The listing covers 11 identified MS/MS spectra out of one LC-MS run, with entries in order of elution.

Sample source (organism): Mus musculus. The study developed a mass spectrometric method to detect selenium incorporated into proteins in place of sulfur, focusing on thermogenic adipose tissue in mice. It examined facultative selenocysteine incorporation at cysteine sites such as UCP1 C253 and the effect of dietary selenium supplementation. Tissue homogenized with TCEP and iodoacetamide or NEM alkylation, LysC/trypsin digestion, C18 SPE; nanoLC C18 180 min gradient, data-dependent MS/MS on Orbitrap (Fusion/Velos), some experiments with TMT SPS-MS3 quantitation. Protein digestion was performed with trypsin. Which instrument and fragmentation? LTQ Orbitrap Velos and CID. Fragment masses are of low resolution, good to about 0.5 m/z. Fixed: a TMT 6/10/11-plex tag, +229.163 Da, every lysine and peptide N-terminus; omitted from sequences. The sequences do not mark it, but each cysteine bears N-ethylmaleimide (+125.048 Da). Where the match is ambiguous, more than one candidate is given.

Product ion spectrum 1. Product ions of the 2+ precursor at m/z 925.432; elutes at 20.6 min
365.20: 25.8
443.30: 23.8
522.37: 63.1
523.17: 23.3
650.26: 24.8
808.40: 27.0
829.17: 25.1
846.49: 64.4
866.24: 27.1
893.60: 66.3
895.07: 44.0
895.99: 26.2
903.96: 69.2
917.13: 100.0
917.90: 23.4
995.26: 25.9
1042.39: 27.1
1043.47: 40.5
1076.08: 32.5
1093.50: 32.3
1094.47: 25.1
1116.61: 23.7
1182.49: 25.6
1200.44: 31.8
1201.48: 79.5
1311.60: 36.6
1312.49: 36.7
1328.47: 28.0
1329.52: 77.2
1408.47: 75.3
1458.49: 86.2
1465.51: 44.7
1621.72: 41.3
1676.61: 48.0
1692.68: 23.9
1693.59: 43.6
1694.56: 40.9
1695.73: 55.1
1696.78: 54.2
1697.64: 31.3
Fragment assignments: {"443.30": "y4", "1042.39": "y8", "1200.44": "y10", "1328.47": "y11", "522.37": "b2", "650.26": "b3", "808.40": "b5", "1093.50": "b7", "1182.49": "y10-H2O", "365.20": "a1", "523.17": "b2 isotope", "1094.47": "b7 isotope"}
ID: YEQGTGCWQGPNR
Certainty: probable, 90%
Monoisotopic mass: 1848.8416 Da

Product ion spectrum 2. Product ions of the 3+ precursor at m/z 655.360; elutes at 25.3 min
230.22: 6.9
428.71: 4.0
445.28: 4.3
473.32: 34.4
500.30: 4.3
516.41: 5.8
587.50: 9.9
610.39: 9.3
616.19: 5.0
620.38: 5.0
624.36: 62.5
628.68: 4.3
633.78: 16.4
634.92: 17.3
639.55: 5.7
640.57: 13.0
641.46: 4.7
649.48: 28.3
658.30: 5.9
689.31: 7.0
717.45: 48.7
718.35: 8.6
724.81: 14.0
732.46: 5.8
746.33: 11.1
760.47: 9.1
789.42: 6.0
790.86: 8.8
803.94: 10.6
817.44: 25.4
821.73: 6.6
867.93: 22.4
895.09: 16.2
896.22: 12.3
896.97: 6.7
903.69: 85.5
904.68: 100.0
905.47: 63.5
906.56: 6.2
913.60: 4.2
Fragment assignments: {"473.32": "y2", "620.38": "y3", "717.45": "y4", "689.31": "y10++", "724.81": "y11++", "760.47": "y12++", "817.44": "y13++", "445.28": "b2", "516.41": "b3", "587.50": "b4", "658.30": "b5", "789.42": "b6", "903.69": "b7", "624.36": "b10++", "746.33": "b12++", "913.60": "y6-NH3", "640.57": "b5-H2O", "649.48": "p-H2O+++", "718.35": "y4 isotope"}
ID: TNAAAMNMGRPFPK
Certainty: secure, 99%
Monoisotopic mass: 1963.0538 Da

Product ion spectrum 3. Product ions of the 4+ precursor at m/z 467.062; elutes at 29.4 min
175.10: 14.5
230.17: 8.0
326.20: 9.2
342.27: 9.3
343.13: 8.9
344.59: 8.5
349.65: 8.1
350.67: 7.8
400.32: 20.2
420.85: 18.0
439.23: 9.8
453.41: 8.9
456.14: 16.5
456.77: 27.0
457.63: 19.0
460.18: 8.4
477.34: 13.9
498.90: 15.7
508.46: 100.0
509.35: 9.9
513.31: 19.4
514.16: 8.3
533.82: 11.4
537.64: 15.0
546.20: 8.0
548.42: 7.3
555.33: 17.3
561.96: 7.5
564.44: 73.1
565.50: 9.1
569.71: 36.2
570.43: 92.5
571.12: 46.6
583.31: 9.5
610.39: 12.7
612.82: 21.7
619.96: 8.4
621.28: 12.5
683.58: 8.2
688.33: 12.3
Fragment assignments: {"175.10": "y1", "456.77": "y6++", "513.31": "y7++", "570.43": "y8++", "619.96": "y9++", "420.85": "b5++", "477.34": "b6++", "533.82": "b7++", "583.31": "b8++", "508.46": "b9+++", "564.44": "b11+++", "326.20": "y3-NH3", "610.39": "b3-NH3"}
ID: RLQVNILVKPAR
Certainty: secure, 99%
Monoisotopic mass: 1864.2140 Da

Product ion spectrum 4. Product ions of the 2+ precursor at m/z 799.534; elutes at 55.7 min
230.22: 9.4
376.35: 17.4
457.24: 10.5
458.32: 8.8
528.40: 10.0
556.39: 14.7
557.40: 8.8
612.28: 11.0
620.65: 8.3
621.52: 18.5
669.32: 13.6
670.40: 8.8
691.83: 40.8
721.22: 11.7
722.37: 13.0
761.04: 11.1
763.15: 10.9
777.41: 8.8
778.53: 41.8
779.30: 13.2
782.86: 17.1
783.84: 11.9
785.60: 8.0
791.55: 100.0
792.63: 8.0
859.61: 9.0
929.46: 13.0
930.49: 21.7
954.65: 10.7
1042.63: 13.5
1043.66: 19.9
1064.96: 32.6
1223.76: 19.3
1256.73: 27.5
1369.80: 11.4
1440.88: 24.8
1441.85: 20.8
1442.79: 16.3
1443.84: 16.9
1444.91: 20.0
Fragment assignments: {"376.35": "y1", "929.46": "y6", "1042.63": "y7", "457.24": "b2", "556.39": "b3", "669.32": "b4", "722.37": "b5-H2O", "528.40": "a3"}
ID: LNVLANVIRK
Certainty: probable, 90%
Monoisotopic mass: 1597.0445 Da

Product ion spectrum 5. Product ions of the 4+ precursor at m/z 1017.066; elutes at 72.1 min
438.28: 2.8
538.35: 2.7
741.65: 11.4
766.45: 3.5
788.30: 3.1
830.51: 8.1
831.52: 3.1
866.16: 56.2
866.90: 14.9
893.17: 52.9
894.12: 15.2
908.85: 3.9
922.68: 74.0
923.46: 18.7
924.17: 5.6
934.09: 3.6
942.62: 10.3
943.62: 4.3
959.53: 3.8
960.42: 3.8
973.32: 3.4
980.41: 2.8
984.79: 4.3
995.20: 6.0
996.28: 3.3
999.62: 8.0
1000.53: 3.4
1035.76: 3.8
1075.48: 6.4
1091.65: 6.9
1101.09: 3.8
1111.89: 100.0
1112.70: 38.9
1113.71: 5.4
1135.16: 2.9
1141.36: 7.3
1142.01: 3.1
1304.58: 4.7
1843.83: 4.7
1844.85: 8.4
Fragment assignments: {"538.35": "y5++", "893.17": "y12++", "942.62": "y13++", "1111.89": "y16++", "741.65": "y16+++", "830.51": "b9++", "866.16": "b10++", "1843.83": "b11", "922.68": "b11++", "1091.65": "b14++", "1141.36": "b15++"}
ID: QKVTEECEEAIPQLVPIGETPDKENVK
Certainty: probable, 90%
Monoisotopic mass: 4064.2163 Da

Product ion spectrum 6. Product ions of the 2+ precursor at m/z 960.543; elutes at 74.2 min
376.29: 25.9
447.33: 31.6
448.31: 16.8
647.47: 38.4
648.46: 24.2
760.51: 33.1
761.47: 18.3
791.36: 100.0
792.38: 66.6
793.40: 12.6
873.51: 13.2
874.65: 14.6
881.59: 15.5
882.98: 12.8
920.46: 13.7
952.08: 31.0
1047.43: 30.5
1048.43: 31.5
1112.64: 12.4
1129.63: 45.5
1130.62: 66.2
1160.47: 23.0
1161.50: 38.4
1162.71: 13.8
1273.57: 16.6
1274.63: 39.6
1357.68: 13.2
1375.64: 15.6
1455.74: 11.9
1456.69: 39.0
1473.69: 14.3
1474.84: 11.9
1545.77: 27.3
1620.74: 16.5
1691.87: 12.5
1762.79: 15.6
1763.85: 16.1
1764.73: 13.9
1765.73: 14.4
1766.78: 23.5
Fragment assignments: {"376.29": "y1", "447.33": "y2", "647.47": "y4", "760.51": "y5", "873.51": "y6", "1129.63": "y8", "448.31": "b2", "791.36": "b4", "1047.43": "b6", "1160.47": "b7", "1273.57": "b8", "1473.69": "b10", "1112.64": "y8-NH3", "1357.68": "b9-NH3", "1456.69": "b10-NH3", "1455.74": "b10-H2O or y10-NH3", "761.47": "y5 isotope", "1474.84": "b10 isotope"}
ID: AFCDQQLLTVAK
Certainty: secure, 99%
Monoisotopic mass: 1919.0592 Da

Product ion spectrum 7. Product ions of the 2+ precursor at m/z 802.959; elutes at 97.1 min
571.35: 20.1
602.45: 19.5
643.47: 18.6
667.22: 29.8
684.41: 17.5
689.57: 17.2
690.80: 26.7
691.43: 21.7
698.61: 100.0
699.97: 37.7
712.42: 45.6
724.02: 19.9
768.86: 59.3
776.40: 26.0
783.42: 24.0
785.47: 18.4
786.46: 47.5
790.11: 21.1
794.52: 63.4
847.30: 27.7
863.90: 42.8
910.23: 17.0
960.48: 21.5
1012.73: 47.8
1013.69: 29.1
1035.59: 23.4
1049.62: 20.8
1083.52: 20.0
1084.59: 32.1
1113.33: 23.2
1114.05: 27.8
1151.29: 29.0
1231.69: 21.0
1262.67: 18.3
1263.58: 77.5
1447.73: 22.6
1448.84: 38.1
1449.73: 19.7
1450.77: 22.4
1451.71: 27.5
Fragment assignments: {"1262.67": "y10", "571.35": "b2", "684.41": "b3", "1012.73": "b6", "1083.52": "b7", "776.40": "y7-NH3", "1013.69": "b6 isotope"}
ID: LCLQSIAFISR
Certainty: probable, 90%
Monoisotopic mass: 1603.8959 Da

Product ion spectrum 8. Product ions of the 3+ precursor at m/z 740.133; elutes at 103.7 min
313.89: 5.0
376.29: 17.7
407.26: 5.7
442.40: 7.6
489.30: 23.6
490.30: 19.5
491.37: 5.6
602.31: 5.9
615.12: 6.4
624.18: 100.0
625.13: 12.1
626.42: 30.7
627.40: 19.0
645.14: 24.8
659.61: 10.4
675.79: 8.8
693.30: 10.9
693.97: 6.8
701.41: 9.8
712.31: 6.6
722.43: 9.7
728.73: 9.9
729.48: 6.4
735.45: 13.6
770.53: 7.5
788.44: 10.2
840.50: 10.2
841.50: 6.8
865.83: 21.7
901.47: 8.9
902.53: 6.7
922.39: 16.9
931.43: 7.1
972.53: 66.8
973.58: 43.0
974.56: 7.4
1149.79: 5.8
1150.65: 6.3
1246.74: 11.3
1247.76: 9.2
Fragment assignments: {"376.29": "y1", "489.30": "y2", "626.42": "y3", "313.89": "y3++", "840.50": "y5", "1149.79": "y8", "1246.74": "y9", "624.18": "y9++", "659.61": "y10++", "602.31": "b3", "701.41": "b4", "788.44": "b5", "901.47": "b6", "972.53": "b7", "722.43": "y4-NH3", "770.53": "b5-H2O", "865.83": "y14++ or b14++", "922.39": "b15++ or y15-H2O++", "841.50": "y5 isotope", "973.58": "b7 isotope", "1247.76": "y9 isotope"}
ID: QMLVSLAPPVLTLHLK
Certainty: secure, 99%
Monoisotopic mass: 2217.3689 Da

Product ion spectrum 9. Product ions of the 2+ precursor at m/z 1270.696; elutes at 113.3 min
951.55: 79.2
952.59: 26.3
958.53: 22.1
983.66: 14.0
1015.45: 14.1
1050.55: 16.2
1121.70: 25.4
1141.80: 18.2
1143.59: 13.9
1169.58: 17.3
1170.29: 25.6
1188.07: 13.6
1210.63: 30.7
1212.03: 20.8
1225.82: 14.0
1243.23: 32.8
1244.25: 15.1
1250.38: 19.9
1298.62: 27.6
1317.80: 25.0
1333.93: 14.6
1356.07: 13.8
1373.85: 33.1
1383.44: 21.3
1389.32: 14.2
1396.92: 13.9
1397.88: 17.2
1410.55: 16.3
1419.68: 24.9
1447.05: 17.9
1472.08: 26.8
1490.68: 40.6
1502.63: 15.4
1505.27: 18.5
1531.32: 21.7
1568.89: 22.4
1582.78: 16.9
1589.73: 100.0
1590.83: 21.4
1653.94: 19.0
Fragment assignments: {"951.55": "y8", "1050.55": "y9", "1121.70": "y10", "1397.88": "y12", "1582.78": "y14", "1653.94": "y15", "958.53": "b6", "1015.45": "b7", "1143.59": "b8", "1419.68": "b10", "1490.68": "b11", "1589.73": "b12", "952.59": "y8 isotope", "1590.83": "b12 isotope"}
ID: TQCSLAGQLYAVPLIQPDLR
Certainty: probable, 90%
Monoisotopic mass: 2539.3671 Da

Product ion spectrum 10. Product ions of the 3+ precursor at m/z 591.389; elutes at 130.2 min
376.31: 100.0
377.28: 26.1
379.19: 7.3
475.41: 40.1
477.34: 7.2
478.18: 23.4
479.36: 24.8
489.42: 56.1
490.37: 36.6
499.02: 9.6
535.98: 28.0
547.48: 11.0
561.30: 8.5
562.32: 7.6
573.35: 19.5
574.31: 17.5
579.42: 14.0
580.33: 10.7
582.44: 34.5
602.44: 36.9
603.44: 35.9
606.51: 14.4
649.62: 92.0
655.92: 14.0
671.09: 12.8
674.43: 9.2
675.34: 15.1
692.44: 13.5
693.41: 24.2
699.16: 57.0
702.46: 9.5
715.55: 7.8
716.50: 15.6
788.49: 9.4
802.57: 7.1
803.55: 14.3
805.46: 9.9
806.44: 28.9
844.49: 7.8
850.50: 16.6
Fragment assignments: {"376.31": "y1", "475.41": "y2", "702.46": "y4", "844.49": "b6", "479.36": "b7++", "535.98": "b8++", "649.62": "b10++", "699.16": "b11++"}
ID: FGSPIIILNLVK
Certainty: probable, 90%
Monoisotopic mass: 1771.1377 Da

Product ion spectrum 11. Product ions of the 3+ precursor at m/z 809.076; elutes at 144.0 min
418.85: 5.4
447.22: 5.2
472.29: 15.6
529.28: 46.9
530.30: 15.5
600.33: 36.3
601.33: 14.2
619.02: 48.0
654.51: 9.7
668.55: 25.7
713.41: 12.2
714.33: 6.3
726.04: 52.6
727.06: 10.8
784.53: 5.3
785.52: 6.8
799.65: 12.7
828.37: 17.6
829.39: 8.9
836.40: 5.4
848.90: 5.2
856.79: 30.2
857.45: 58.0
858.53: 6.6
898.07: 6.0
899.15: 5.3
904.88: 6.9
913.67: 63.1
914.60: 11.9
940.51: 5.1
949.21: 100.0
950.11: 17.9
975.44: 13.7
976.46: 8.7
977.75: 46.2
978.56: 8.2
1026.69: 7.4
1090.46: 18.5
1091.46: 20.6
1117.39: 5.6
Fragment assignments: {"472.29": "y4", "529.28": "y5", "600.33": "y6", "713.41": "y7", "828.37": "y8", "975.44": "y9", "1090.46": "y10", "836.40": "b5", "418.85": "b5++", "447.22": "b6++", "619.02": "b8++", "668.55": "b9++", "726.04": "b10++", "799.65": "b11++", "856.79": "b12++", "913.67": "b13++", "949.21": "b14++", "977.75": "b15++", "530.30": "y5 isotope", "601.33": "y6 isotope", "714.33": "y7 isotope", "829.39": "y8 isotope", "976.46": "y9 isotope"}
ID: EHINLGCDVDFDIAGPSIR
Certainty: secure, 99%
Monoisotopic mass: 2424.1947 Da